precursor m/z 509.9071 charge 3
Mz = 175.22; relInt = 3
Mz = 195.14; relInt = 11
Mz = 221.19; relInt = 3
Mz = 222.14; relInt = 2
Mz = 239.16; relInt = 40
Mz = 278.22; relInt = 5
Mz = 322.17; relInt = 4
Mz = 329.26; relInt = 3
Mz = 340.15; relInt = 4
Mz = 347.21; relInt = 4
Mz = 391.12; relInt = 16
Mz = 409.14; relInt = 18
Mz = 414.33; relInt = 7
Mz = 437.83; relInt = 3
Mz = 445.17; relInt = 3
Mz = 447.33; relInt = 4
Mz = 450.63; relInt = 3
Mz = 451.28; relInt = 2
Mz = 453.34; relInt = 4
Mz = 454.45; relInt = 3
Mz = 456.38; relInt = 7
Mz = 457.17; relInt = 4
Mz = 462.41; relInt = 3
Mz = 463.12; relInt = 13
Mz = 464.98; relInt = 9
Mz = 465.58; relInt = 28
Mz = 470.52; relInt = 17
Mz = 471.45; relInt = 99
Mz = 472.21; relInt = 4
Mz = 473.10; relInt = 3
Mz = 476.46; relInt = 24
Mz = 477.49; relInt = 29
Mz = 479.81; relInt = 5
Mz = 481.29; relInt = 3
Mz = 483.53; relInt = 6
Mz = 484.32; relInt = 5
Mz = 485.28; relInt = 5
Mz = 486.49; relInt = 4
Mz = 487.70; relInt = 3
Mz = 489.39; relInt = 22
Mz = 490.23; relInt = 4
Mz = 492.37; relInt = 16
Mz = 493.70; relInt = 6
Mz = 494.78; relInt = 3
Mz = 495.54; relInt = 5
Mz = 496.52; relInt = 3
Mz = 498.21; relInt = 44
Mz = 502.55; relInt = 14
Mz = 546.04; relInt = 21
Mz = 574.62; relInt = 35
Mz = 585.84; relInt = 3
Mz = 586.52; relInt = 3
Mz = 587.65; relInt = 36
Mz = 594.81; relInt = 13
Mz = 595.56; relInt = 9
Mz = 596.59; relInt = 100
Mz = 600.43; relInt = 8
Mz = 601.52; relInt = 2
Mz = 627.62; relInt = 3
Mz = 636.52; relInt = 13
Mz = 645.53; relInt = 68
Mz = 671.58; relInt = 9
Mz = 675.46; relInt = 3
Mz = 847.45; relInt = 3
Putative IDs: {"THTS(ph)PPRAPSSPGR": "80%", "THTSPPRAPSS(ph)PGR": "20%"}
Protein: Hepatic and glial cell adhesion molecule (Hepacam, Q640R3)
Protein's organism: Mus musculus
Measured neutral mass: 1526.699 Da
Marked peaks under the best match:
- y12-H3PO4++, 596.59
- y12++, 645.53
- b2, 239.16
- precursor-H3PO4+++, 477.49
- y13+++, 476.46
- y11-H3PO4++, 546.04
- b4-H3PO4, 409.14
- y10-H2O++, 502.55
- y9++, 463.12
- y12-H2O++, 636.52
- y11++, 594.81
- b8++, 464.98
- y7, 671.58
- y8++, 414.33
- b3, 340.15
- b2-H2O, 221.19
- y3, 329.26
- y1, 175.22

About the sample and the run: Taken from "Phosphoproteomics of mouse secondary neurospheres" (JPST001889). Sample from Mus musculus. Conditions of this sample: material: secondary neurospheres (neural stem cells). Proteins were proteolysed with trypsin. Which instrument? LTQ Orbitrap. Low-resolution MS/MS; allow 0.5 m/z on fragment masses.